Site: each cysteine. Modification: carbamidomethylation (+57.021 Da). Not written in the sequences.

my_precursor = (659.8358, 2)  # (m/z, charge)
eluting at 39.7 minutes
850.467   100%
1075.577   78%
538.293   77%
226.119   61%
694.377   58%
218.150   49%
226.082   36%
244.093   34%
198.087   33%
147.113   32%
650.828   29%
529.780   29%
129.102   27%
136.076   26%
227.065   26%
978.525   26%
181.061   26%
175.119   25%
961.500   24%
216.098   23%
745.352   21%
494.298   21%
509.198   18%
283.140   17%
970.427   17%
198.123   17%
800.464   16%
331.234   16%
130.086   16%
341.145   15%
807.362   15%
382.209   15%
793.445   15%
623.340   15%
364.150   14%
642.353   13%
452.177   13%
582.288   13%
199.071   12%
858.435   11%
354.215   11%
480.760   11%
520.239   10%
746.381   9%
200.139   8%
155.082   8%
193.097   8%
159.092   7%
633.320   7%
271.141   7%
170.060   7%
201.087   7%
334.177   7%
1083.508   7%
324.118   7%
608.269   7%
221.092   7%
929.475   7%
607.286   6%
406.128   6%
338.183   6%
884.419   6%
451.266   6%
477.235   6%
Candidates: no reliable match
Neutral mass: 1317.657 Da

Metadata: The sample: organism: Metallosphaera javensis; material: whole cells; treatment: none (host monoculture). Peptides were produced with trypsin as the protease. Instrument: Orbitrap Exploris 480, HCD.